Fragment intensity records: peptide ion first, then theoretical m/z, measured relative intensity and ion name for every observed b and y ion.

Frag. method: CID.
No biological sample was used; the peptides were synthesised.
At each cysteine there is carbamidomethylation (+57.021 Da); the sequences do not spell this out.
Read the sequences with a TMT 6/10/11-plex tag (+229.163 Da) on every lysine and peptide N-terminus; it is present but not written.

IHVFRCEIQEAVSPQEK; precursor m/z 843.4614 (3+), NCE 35
317.192 | 1 y3++
343.254 | 8 b1
365.718 | 13 y4++
376.276 | 22 y1
409.234 | 6 y5++
441.779 | 2 b5++
458.769 | 3 y6++
480.313 | 7 b2
505.318 | 13 y2
521.794 | 2 b6++
558.809 | 1 y8++
579.382 | 6 b3
586.316 | 14 b7++
622.838 | 1 y9++
633.377 | 10 y3
642.858 | 8 b8++
706.887 | 17 b9++
726.450 | 5 b4
730.430 | 100 y4
771.408 | 51 b10++
806.927 | 77 b11++
817.462 | 82 y5
823.917 | 3 y12++
856.461 | 36 b12++
882.551 | 3 b5
899.977 | 74 b13++
901.967 | 5 y13++
916.530 | 22 y6
948.504 | 3 b14++
975.501 | 12 y14++
987.567 | 17 y7
1012.533 | 6 b15++
1025.035 | 11 y15++
1042.582 | 3 b6
1077.054 | 16 b16++
1093.565 | 42 y16++
1116.610 | 9 y8
1171.624 | 3 b7
1244.668 | 4 y9
1284.708 | 5 b8
1357.752 | 4 y10
1412.767 | 2 b9
1541.810 | 2 b10
1612.847 | 3 b11
1711.915 | 5 b12
1798.947 | 3 b13

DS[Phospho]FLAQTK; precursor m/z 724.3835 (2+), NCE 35
345.197 | 31 b1
376.276 | 31 y1
395.255 | 1 y5++
477.323 | 16 y2
512.195 | 13 b2
552.289 | 4 y7++
605.382 | 26 y3
659.264 | 11 b3
676.419 | 100 y4
772.348 | 19 b4
789.503 | 17 y5
843.385 | 16 b5
936.572 | 41 y6
971.444 | 12 b6
1072.491 | 5 b7
1103.570 | 18 y7

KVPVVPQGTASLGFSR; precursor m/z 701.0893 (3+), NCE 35
294.218 | 6 b1++
343.752 | 16 b2++
392.278 | 6 b3++
441.812 | 67 b4++
466.241 | 5 y4
491.347 | 100 b5++
539.873 | 2 b6++
560.791 | 39 y11++
579.325 | 3 y5
587.428 | 6 b1
603.902 | 11 b7++
610.325 | 6 y12++
632.413 | 5 b8++
666.357 | 8 y6
682.937 | 5 b9++
686.497 | 15 b2
718.456 | 2 b10++
737.394 | 7 y7
761.971 | 3 b11++
838.442 | 6 y8
847.024 | 4 b13++
882.618 | 14 b4
895.463 | 31 y9
964.074 | 2 b15++
981.686 | 53 b5
1023.522 | 7 y10
1120.575 | 67 y11
1219.643 | 7 y12
1415.764 | 6 y14